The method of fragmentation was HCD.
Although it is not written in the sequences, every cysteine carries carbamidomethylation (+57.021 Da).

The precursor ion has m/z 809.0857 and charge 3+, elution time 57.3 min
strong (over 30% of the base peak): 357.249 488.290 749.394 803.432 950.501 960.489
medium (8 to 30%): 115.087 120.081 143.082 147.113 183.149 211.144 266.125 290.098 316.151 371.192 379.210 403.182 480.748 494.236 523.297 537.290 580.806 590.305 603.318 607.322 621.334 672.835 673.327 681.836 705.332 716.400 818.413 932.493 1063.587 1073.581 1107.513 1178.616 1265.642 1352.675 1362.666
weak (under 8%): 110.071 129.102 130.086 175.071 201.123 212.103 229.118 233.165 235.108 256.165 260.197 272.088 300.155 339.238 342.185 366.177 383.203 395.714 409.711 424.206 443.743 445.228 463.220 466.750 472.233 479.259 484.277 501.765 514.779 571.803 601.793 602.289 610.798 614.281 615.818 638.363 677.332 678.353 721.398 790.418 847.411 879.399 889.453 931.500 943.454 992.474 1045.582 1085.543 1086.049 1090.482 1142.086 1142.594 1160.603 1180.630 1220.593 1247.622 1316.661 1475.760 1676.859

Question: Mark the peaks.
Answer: 950.501 y8; 803.432 y7; 357.249 y3; 749.394 b7; 488.290 y4; 960.489 b9; 603.318 y5; 1265.642 y11; 716.400 y6; 1352.675 y12; 537.290 b10²⁺; 480.748 b9²⁺; 681.836 b13²⁺; 1073.581 b10; 1362.666 b13; 1063.587 y9; 143.082 b2; 494.236 internal DIHQ; 211.144 internal PL; 371.192 b4; 120.081 Imm-F; 1178.616 y10; 290.098 internal SSD; 147.113 y1; 266.125 internal HQ; 673.327 b13-NH3²⁺; 316.151 internal SDL; 621.334 b6; 183.149 internal PL-CO; 580.806 b11²⁺; 115.087 a2; 672.835 b13-H2O²⁺; 932.493 y8-H2O; 403.182 internal ISSD; 379.210 internal IHQ; 272.088 internal SSD-H2O; 256.165 b3; 1676.859 y15; 201.123 internal IS; 229.118 internal ID; 260.197 y2; 129.102 y1-H2O; 366.177 internal DIH; 1142.594 b11-H2O; 463.220 internal SDLF; 212.103 internal PN; 571.803 b11-H2O²⁺; 614.281 internal PNISSD; 130.086 y1-NH3; 466.750 y8-H2O²⁺; 110.071 Imm-H; 1160.603 b11; 1475.760 b14; 1086.049 y19²⁺ iso1; 479.259 internal IDIH; 235.108 internal FS; 339.238 y3-H2O; 342.185 internal MPL; 472.233 b9-NH3²⁺; 484.277 b5; 721.398 a7; 1045.582 y9-H2O; 175.071 internal SS; 1142.086 y20²⁺; 1085.543 y19²⁺; 300.155 internal AID

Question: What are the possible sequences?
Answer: AAIDIHQPNISSDLFSLDMPLK (0.99)

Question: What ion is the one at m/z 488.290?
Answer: The peak at m/z 488.290 comes from y4, that is, the last 4 residues (MPLK), charge 1+.

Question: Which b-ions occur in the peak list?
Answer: b2, b3, b4, b5, b6, b7, b9, b10, b11, b13 and b14.

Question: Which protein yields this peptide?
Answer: Transmembrane protein 266 (TMEM266, Q2M3C6), residues 347 to 368.

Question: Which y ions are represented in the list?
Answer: y1, y2, y3, y4, y5, y6, y7, y8, y9, y10, y11, y12, y15, y19 and y20.